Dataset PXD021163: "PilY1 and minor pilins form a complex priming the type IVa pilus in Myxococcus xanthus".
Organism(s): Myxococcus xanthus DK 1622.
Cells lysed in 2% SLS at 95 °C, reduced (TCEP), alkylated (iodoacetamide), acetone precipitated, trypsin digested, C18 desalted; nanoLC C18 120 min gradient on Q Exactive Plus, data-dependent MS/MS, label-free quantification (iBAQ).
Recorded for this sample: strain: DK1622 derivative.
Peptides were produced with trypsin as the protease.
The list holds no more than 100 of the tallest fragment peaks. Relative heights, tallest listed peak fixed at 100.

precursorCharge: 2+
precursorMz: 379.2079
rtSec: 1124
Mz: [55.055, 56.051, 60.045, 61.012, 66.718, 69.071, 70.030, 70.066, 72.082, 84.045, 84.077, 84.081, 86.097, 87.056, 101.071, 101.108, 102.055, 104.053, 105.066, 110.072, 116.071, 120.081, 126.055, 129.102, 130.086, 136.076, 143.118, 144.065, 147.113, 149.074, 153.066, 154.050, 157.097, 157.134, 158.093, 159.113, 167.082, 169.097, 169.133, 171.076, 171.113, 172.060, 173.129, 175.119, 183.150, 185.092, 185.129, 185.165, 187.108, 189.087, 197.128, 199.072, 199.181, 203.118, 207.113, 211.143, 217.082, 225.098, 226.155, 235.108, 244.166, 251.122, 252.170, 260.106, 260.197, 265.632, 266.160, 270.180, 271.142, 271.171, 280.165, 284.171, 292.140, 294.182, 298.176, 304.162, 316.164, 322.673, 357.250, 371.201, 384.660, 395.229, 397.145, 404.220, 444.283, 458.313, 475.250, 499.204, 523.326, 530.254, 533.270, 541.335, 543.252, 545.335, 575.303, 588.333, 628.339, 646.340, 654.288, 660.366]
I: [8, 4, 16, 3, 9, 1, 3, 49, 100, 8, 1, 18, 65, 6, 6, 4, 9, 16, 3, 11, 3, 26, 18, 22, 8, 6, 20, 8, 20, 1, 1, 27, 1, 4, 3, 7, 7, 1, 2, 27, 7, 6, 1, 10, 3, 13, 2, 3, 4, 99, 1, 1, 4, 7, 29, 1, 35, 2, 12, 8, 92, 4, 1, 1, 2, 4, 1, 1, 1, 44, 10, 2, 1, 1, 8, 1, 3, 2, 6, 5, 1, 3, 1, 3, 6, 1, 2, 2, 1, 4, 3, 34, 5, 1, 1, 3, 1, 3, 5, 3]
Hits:
  SEPSIPK, 99%
Modifications: none; Formula: C33H56N8O12; Calculated monoisotopic mass: 756.4018 Da; Share of listed intensity explained: 55%; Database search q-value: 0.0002; Organism: Myxococcus xanthus; Precursor neutral mass: 756.401 Da
Peak labels: {"60.045": "a1", "70.066": "Imm-P", "84.045": "Imm-E-H2O", "84.081": "Imm-K-NH3", "86.097": "Imm-L/I", "101.108": "Imm-K", "102.055": "Imm-E", "129.102": "y1-H2O", "130.086": "y1-NH3", "147.113": "y1", "157.097": "int. PS-CO", "167.082": "int. PS-H2O", "183.150": "int. IP-CO", "185.092": "int. PS", "189.087": "a2", "199.072": "b2-H2O", "211.143": "int. IP", "217.082": "b2", "226.155": "y2-H2O", "244.166": "y2", "271.171": "y5²⁺", "280.165": "int. PSI-H2O", "298.176": "int. PSI", "357.250": "y3", "395.229": "int. PSIP", "444.283": "y4", "523.326": "y5-H2O", "541.335": "y5"}